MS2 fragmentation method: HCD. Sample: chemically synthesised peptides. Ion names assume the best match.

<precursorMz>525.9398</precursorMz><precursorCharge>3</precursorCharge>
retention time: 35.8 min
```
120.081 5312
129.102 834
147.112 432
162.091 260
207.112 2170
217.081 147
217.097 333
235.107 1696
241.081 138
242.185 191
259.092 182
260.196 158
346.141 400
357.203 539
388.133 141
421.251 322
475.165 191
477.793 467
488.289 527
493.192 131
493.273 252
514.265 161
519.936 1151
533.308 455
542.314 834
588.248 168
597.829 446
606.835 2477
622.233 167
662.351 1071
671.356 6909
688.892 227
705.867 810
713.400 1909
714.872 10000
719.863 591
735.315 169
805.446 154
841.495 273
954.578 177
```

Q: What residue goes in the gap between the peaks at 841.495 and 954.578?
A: Subtraction gives 113.083, which matches the residue mass of leucine or isoleucine (L/I) (113.084).

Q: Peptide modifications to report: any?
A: Modifications to report: none.

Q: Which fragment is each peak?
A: 147.112 (y1 +K) | 260.196 (y2 +I) | 488.289 (y4 +PM) | 713.400 (y6 +PQ) | 357.203 (y6++) | 841.495 (y7 +K) | 421.251 (y7++) | 954.578 (y8 +L) | 477.793 (y8++) | 542.314 (y9++ +E) | 606.835 (y10++ +E) | 671.356 (y11++ +E) | 714.872 (y12++ +S) | 235.107 (b2 +FS) | 493.192 (b4 +EE) | 622.233 (b5 +E) | 735.315 (b6 +L) | 129.102 (y1-H2O) | 242.185 (y2-H2O) | 533.308 (y9-H2O++) | 597.829 (y10-H2O++) | 662.351 (y11-H2O++) | 705.867 (y12-H2O++) | 217.097 (b2-H2O) | 346.141 (b3-H2O) | 207.112 (a2) | 519.936 (prec-H2O+++) | 217.081 (internal SE) | 241.081 (internal EE-H2O) | 259.092 (internal EE) | 388.133 (internal EEE) | 475.165 (internal SEEE) | 120.081 (imm. F)

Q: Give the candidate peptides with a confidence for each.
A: FSEEELKPQPMIK
Match confidence: 0.99
Lower-ranked matches: none close